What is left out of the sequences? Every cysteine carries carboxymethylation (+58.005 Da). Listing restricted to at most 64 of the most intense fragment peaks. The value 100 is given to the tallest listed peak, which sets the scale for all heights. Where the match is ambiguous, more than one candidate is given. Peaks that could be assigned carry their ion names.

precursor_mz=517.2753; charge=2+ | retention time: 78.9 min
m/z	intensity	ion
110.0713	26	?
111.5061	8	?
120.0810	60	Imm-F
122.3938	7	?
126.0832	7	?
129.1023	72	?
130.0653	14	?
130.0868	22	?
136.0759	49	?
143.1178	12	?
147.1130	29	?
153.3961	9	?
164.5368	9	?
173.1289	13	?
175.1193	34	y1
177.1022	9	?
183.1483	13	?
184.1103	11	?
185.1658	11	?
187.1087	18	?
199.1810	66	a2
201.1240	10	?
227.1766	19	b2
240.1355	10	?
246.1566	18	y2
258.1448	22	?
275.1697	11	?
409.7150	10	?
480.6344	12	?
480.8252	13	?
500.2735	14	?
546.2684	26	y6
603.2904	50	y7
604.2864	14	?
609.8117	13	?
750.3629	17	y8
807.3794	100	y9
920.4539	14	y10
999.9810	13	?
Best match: LLGFGGGGEAR 99%
Calculated mass: 1032.5352 Da; Precursor mass error: +0.8 ppm; Share of listed intensity explained: 46%; Backbone bonds with an ion: 7 of 10; Protein match: Isoform 2 of Oxidation resistance protein 1 (OXR1, Q8N573-2); Measured neutral mass: 1032.536 Da

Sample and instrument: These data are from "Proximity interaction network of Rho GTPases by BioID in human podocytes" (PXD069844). The sample analysed here came from Homo sapiens. Experimental condition: material: immortalized podocytes, streptavidin pulldown; treatment: BioID bait Cdc42; genotype: wild type. Digestion protease: trypsin. Measured on Orbitrap Fusion.